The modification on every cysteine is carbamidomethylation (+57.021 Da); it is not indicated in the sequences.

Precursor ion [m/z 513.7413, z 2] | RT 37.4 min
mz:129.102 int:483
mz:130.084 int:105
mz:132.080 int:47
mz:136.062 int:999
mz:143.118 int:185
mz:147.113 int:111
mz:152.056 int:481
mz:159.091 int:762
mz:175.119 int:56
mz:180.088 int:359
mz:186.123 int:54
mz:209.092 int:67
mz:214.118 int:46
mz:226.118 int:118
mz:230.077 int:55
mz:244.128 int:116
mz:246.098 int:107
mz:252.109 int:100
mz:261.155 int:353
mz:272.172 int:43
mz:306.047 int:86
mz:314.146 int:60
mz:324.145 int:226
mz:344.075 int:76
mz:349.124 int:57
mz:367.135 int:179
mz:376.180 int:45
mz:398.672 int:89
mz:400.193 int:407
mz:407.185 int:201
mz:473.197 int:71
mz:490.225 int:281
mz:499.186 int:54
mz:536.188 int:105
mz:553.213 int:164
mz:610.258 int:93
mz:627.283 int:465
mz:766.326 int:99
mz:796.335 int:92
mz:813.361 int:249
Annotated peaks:
m/z 147.11: y1+
m/z 261.16: y2+
m/z 376.18: y3+
m/z 490.23: y4+
m/z 627.28: y5+
m/z 314.15: y5++
m/z 813.36: y6+
m/z 407.19: y6++
m/z 214.12: b2+
m/z 400.19: b3+
m/z 766.33: b6+
m/z 129.10: y1-H2O+
m/z 130.08: y1-NH3+
m/z 244.13: y2-NH3+
m/z 473.20: y4-NH3+
m/z 610.26: y5-NH3+
m/z 796.34: y6-NH3+
m/z 398.67: y6-NH3++
m/z 186.12: a2+
m/z 230.08: int. ND
m/z 252.11: int. HN
m/z 324.15: int. WH
m/z 367.14: int. HND
m/z 553.21: int. WHND
m/z 159.09: W immonium
Candidates, best first:
- (+43.01)-GIWHNDNK 0.85
Mods: carbamylation on the N-terminus
Monoisotopic mass: 1025.4679 Da
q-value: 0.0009
Residues the ladder does not order: G1-I2

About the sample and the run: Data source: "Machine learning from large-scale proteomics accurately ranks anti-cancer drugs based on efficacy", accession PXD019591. The biological source of the sample is Homo sapiens. The sample: material: cancer cell line. Digestion: trypsin. The spectra were recorded on Q Exactive Plus.